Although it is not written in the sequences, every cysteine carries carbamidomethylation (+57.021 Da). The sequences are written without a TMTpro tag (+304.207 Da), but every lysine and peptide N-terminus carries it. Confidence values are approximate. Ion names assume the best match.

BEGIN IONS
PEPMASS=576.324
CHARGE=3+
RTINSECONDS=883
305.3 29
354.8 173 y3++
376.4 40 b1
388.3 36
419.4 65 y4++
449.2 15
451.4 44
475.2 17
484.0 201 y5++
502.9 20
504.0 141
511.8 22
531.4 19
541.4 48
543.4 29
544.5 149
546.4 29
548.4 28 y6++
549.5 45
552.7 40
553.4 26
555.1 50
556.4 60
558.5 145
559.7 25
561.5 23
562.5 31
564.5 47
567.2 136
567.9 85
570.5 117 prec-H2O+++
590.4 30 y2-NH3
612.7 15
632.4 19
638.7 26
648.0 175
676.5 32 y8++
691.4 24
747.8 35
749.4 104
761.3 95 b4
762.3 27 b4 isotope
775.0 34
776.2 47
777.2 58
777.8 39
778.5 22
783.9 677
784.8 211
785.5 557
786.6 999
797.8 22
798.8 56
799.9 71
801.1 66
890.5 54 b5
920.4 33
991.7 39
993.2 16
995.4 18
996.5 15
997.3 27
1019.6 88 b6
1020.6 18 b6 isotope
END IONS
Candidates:
1. AQQEEETRK, probability 0.99
Modified residues: only the fixed ones
Monoisotopic mass: 1725.9507 Da
Bond coverage: 5 of 8
Measured neutral mass: 1725.950 Da
Stretches of unproven order: T7-K9

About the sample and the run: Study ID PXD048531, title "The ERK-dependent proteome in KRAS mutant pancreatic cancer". The sample was prepared from Homo sapiens. Experimental condition: material: cultured cells; health: pancreatic ductal adenocarcinoma (KRAS mutant); extract: total peptides (global proteome); multiplexed conditions: SCH772984 1 uM vs vehicle (DMSO), 1 h and 24 h; fraction: 8. Enzymatic digestion was performed using trypsin. The measurements used Orbitrap Fusion Lumos as the mass spectrometer and CID for fragmentation. Fragments were measured at unit resolution, so match them within 0.5 m/z.